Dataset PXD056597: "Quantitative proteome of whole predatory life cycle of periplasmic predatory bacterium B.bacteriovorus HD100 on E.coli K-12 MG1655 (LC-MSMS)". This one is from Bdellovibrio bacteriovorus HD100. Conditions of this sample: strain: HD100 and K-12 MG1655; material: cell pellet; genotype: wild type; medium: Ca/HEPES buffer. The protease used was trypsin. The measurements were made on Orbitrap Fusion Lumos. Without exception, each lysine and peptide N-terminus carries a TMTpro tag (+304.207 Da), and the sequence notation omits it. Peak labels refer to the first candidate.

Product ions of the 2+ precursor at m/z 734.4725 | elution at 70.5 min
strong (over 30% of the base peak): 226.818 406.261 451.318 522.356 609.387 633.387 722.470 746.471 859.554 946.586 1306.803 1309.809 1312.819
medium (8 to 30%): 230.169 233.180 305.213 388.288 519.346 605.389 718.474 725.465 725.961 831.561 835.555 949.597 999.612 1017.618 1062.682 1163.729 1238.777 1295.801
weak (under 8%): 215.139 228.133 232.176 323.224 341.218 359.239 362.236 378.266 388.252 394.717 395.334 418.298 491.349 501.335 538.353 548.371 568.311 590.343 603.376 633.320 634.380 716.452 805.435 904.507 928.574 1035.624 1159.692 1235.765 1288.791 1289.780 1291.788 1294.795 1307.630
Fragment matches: y1 at 451.318; y2 at 522.356; y3 at 609.387; y4 at 722.470; y5 at 835.555; y6 at 949.597; y7 at 1062.682; b1 at 406.261; b2 at 519.346; b3 at 633.387; b4 at 746.471; b5 at 859.554; b6 at 946.586; b7 at 1017.618; b2-H2O at 501.335; b6-H2O at 928.574; b7-H2O at 999.612; a1 at 378.266; a2 at 491.349; a3 at 605.389; a4 at 718.474; a5 at 831.561; parent-H2O²⁺ at 725.465; parent-NH3²⁺ at 725.961; int LN at 228.133; int LNL at 341.218; whole tag at 305.213
Peptide candidates: {"TLNLISAK": "99%"}
Calculated mass: 1466.9318 Da
Intensity explained: 66%
Bonds covered: 7 of 7
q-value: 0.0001
Taxon: Bdellovibrio bacteriovorus
Stretches of unproven order: none
Probably mixed in: DLGNTVIVVEHDEDAIR, charge 3, m/z 733.72; its peaks: y3 at 359.239; b3 at 590.343; b5 at 805.435; b6 at 904.507